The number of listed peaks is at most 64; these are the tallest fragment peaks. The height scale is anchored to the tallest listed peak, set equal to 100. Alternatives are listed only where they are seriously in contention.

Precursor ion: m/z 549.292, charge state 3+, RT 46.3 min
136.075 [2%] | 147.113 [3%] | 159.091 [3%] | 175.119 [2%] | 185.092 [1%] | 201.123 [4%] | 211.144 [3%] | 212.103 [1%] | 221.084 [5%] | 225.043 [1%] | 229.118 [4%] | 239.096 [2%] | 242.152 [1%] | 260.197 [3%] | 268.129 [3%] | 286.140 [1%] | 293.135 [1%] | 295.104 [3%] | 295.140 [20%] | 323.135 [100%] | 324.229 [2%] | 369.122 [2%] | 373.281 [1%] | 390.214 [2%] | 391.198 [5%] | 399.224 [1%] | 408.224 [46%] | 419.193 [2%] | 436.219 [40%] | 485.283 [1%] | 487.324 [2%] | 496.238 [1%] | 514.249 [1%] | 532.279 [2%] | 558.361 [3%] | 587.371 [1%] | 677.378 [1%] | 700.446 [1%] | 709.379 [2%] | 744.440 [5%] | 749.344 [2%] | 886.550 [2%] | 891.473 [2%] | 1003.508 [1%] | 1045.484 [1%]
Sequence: IDPSTLQM(+15.99)WANILK (confidence 90%)
PTMs: oxidation on M8 | Elemental formula: C74H120N18O22S | Monoisotopic mass: 1644.8545 Da | Explained intensity: 12% | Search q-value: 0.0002 | Protein: UDP-N-acetylglucosamine--peptide N-acetylglucosaminyltransferase 110 kDa subunit (OGT, O15294) | Residues: 853-866 | Taxon: Homo sapiens | Neutral mass: 1644.854 Da
Assigned peaks: y1 at 147.11; Imm-W at 159.09; a2 at 201.12; b2 at 229.12; y2 at 260.20; y3 at 373.28; y4 at 487.32; b5-H2O at 496.24; b5 at 514.25; y5 at 558.36; y12-CH4SO²⁺ at 677.38; y12²⁺ at 709.38; y6 at 744.44; y7 at 891.47

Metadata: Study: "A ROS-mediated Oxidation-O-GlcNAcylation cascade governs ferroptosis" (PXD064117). The material is from Homo sapiens. Sample details: material: gel band of OGT protein; extract: SDS-PAGE in-gel trypsin digest. The digest was prepared with trypsin. Instrument: Orbitrap Fusion Lumos, HCD.